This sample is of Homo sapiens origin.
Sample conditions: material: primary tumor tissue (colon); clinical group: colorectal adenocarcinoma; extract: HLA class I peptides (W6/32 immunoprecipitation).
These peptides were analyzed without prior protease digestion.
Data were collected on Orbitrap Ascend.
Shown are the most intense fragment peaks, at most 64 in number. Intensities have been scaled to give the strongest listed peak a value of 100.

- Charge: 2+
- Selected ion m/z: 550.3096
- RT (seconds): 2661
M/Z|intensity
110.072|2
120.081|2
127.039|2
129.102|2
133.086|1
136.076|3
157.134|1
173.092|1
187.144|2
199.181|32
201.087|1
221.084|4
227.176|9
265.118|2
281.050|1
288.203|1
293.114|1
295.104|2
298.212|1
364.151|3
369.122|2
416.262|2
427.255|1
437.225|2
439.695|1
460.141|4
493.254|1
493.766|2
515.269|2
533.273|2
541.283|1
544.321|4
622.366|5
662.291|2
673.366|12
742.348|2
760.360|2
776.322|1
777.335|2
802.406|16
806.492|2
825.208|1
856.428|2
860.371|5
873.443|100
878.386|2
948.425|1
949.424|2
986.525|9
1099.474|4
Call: IIAEEQQRI [99%]
PTMs: none
Monoisotopic mass: 1098.6033 Da
Matched intensity: 73%
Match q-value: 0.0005
From protein: Dihydropyrimidinase-related protein 2 (DPYSL2, Q16555)
Protein positions: 204-212
Protein's organism: Homo sapiens
Neutral mass: 1098.605 Da
Residues whose order the peaks leave open: R8-I9
Marked peaks: 173.092 is AE-28 internal; 199.181 is a2; 201.087 is AE internal; 227.176 is b2; 288.203 is y2; 298.212 is b3; 416.262 is y3; 427.255 is b4; 437.225 is y7(2+); 493.766 is y8(2+); 544.321 is y4; 673.366 is y5; 802.406 is y6; 873.443 is y7; 986.525 is y8